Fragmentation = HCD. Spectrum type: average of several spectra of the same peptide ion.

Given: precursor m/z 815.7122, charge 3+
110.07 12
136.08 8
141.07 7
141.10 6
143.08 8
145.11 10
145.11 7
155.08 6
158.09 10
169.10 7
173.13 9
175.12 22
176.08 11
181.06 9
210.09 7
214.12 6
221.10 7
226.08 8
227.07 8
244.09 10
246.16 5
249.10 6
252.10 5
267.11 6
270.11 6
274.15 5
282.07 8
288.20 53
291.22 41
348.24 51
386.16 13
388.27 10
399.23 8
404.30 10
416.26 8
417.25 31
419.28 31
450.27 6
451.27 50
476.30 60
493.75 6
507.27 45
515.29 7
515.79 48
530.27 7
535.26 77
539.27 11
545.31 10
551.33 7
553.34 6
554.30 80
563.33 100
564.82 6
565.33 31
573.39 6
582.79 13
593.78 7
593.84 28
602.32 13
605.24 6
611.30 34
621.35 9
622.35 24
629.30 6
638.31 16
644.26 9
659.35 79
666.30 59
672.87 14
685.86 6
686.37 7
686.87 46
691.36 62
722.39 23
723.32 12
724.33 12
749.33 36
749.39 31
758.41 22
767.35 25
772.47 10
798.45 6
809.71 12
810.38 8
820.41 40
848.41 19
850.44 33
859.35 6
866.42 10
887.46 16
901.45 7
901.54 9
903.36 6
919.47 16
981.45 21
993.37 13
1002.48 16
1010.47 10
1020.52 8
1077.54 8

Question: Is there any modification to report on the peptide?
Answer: Yes (an iTRAQ 4-plex tag on the N-terminus).

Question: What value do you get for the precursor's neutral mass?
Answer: M = (m/z − 1.00728) × 3 = 2444.115 Da.

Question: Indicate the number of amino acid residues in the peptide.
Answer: The peptide is 20 residues long.

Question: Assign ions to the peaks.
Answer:
175.12	y1+
288.20	y2+
417.25	y3+
554.30	y4+
691.36	y5+
820.41	y6+
919.47	y7+
1020.52	y8+
1077.54	y9+
539.27	y9++
582.79	y10++
611.30	y11++
274.15	b1+
535.26	b3+
666.30	b4+
767.35	b5+
866.42	b6+
981.45	b7+
158.09	y1-NH3+
399.23	y3-H2O+
530.27	y9-H2O++
724.33	y13-NH3++
848.41	b6-H2O+
246.16	a1+
507.27	a3+
638.31	a4+
809.71	prec-H2O+++
244.09	int. DQ
249.10	int. EH-H2O
267.11	int. EH
110.07	Imm-H
145.11	tag ion

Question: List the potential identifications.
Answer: [iTRAQ4plex]-ENFMTVDQDGSGTVEHHELR (almost certain, 99%)

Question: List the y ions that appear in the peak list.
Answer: y1, y2, y3, y4, y5, y6, y7, y8, y9, y10 and y11.